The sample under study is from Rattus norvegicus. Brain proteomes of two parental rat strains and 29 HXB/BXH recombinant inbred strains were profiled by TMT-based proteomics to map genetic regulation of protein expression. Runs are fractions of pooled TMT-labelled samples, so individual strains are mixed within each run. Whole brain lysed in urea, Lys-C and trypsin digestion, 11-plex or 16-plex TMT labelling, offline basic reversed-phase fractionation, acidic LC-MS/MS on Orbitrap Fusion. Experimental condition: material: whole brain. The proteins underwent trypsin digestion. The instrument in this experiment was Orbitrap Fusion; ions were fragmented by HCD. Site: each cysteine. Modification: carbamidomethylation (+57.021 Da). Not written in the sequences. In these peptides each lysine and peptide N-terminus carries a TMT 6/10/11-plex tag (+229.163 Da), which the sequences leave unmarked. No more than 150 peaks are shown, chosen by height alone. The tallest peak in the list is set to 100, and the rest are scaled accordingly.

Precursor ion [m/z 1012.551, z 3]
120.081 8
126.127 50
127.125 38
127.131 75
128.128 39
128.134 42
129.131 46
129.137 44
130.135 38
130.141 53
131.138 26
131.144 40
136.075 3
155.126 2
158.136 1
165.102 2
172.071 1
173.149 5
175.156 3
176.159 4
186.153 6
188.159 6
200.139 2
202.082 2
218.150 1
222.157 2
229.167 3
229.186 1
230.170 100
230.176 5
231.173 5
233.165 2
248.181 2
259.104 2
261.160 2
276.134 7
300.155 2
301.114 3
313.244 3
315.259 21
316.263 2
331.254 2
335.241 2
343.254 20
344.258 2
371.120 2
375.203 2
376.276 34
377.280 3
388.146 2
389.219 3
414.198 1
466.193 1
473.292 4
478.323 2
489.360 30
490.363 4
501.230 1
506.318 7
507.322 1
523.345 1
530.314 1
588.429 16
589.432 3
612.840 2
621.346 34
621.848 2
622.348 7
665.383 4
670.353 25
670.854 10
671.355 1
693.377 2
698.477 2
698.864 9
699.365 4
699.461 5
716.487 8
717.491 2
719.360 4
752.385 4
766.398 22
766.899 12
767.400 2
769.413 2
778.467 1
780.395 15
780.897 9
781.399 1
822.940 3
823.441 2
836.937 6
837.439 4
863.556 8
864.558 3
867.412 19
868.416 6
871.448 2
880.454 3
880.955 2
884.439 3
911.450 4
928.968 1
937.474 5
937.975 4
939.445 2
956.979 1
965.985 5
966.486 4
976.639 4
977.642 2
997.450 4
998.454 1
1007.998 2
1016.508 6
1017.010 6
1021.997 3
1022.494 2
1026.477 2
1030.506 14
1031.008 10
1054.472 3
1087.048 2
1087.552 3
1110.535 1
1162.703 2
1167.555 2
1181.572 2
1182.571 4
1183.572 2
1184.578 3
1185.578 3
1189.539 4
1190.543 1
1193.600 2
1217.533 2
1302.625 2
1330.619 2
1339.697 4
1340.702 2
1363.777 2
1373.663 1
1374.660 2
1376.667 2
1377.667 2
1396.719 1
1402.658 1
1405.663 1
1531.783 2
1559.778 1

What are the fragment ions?
y1 at 376.276 | y2 at 489.360 | y3 at 588.429 | y4 at 716.487 | y5 at 863.556 | y6 at 976.639 | y8 at 1162.703 | y10 at 1363.777 | b1 at 343.254 | b2 at 506.318 | b3 at 621.346 | b4 at 752.385 | b5 at 867.412 | b6^2 at 612.840 | b7 at 1339.697 | b7^2 at 670.353 | b8 at 1396.719 | b8^2 at 698.864 | b9 at 1559.778 | b9^2 at 780.395 | b10^2 at 836.937 | b11^2 at 880.454 | b12^2 at 937.474 | b13^2 at 965.985 | b14^2 at 1030.506 | b15^2 at 1087.048 | y4-H2O at 698.477 | y4-NH3 at 699.461 | b11-H2O^2 at 871.448 | b13-H2O^2 at 956.979 | b14-NH3^2 at 1021.997 | a1 at 315.259 | a2 at 478.323 | a9 at 1531.783 | int(NG) at 172.071 | int(SN) at 202.082 | int(LF-CO) at 233.165 | int(SNG) at 259.104 | int(LF) at 261.160 | int(FQ) at 276.134 | int(GEL) at 300.155 | int(NGE) at 301.114 | int(FQV) at 375.203 | int(SNGE) at 388.146 | int(LFQ) at 389.219 | int(NGEL) at 414.198 | int(DK) at 473.292 | int(KDG) at 530.314 | int(KDGY) at 693.377 | int(DMDK) at 719.360 | Imm-F at 120.081 | Imm-Y at 136.075 | tag ion at 230.170 | tag reporter at 126.127 | tag reporter at 127.125 | tag reporter at 127.131 | tag reporter at 128.128 | tag reporter at 128.134 | tag reporter at 129.131 | tag reporter at 129.137 | tag reporter at 130.135 | tag reporter at 130.141 | tag reporter at 131.138 | tag reporter at 131.144 | tag ion isotope at 231.173 | a1 isotope at 316.263 | b1 isotope at 344.258 | y1 isotope at 377.280 | y2 isotope at 490.363 | b2 isotope at 507.322 | y3 isotope at 589.432 | b3 isotope at 622.348 | b7^2 isotope at 670.854 | b7^2 2nd isotope at 671.355 | b8^2 isotope at 699.365 | y4 isotope at 717.491 | b9^2 isotope at 780.897 | b9^2 2nd isotope at 781.399 | b10^2 isotope at 837.439 | y5 isotope at 864.558 | b5 isotope at 868.416 | b11^2 isotope at 880.955 | b12^2 isotope at 937.975 | b13^2 isotope at 966.486 | y6 isotope at 977.642 | b14-NH3^2 isotope at 1022.494 | b14^2 isotope at 1031.008 | b15^2 isotope at 1087.552 | b7 isotope at 1340.702

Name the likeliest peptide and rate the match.
IYDMDKDGYISNGELFQVLK 99%

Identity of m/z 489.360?
Peak m/z 489.360 -> y2: the last 2 residues (LK), charge 1+.

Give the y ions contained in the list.
y1, y2, y3, y4, y5, y6, y8 and y10.

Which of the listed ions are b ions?
b1, b2, b3, b4, b5, b6, b7, b8, b9, b10, b11, b12, b13, b14 and b15.